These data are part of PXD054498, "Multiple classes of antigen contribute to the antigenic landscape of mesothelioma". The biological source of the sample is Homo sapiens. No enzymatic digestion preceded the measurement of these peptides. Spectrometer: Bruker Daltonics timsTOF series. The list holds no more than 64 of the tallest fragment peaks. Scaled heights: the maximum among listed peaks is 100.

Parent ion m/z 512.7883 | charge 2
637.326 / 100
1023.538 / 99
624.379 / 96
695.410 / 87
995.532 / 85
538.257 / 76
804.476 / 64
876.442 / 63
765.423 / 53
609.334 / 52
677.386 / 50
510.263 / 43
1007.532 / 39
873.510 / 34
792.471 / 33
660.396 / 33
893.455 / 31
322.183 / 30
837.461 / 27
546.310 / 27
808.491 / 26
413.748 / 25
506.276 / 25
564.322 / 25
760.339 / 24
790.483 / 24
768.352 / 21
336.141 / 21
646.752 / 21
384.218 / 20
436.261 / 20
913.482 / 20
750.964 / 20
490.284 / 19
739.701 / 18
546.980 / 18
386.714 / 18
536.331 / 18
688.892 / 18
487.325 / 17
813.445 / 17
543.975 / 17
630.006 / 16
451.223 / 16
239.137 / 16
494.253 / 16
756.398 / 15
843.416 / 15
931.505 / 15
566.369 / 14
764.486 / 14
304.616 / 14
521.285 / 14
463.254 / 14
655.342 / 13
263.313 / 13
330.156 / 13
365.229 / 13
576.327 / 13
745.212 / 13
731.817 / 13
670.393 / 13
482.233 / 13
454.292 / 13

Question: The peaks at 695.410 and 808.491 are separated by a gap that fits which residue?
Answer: Gap 113.081: leucine or isoleucine (L/I), residue mass 113.084.

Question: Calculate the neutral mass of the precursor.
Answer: 1023.562 Da = 2 × (m/z − 1.00728).

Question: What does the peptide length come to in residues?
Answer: The peptide has 9 residues.

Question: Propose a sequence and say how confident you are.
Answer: SELAHVKQL - firm, 99%

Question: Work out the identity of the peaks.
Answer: y(4) at 487.33 | y(5) at 624.38 | y(6) at 695.41 | y(7) at 808.49 | b(3) at 330.16 | b(5) at 538.26 | b(6) at 637.33 | b(7) at 765.42 | b(8) at 893.46 | b(8)-NH3 at 876.44 | a(5) at 510.26 | a(6) at 609.33 | internal LAH at 322.18 | internal HVK at 365.23 | internal AHVK at 436.26 | internal ELAH at 451.22

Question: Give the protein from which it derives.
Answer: Serine/threonine-protein kinase D2 (PRKD2, Q9BZL6), residues 64 to 72.